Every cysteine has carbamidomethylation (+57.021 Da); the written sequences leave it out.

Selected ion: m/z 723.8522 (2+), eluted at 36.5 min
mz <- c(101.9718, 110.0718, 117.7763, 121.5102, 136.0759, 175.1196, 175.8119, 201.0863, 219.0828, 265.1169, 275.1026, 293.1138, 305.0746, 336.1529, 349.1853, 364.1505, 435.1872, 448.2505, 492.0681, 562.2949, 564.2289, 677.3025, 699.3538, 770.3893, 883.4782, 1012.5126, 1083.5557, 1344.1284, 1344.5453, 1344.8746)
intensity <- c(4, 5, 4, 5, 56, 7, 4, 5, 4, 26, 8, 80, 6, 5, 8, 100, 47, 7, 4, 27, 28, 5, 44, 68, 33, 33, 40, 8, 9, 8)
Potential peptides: {"[Formyl]-TYAAEIAHNVSSR": "fairly confident, 90%"}
Modified residues: formylation on the N-terminus
Calculated mass: 1445.6899 Da
Bonds covered: 10 of 12
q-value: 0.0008
Species: Sordaria macrospora
Order not fixed by the main ion series: T1-Y2
Interpreted peaks:
175.1196,y1+
349.1853,y3+
448.2505,y4+
562.2949,y5+
699.3538,y6+
770.3893,y7+
883.4782,y8+
1012.5126,y9+
1083.5557,y10+
293.1138,b2+
364.1505,b3+
435.1872,b4+
564.2289,b5+
275.1026,b2-H2O+
265.1169,a2+
336.1529,a3+
201.0863,AE internal
110.0718,Imm-H
136.0759,Imm-Y

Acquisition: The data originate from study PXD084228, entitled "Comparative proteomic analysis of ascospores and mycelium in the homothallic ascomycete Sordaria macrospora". Sample organism: Sordaria macrospora. Recorded for this sample: genotype: wild type; medium: SWG medium. Enzyme used for proteolysis: trypsin. Instrument: Q Exactive HF; fragmentation: HCD.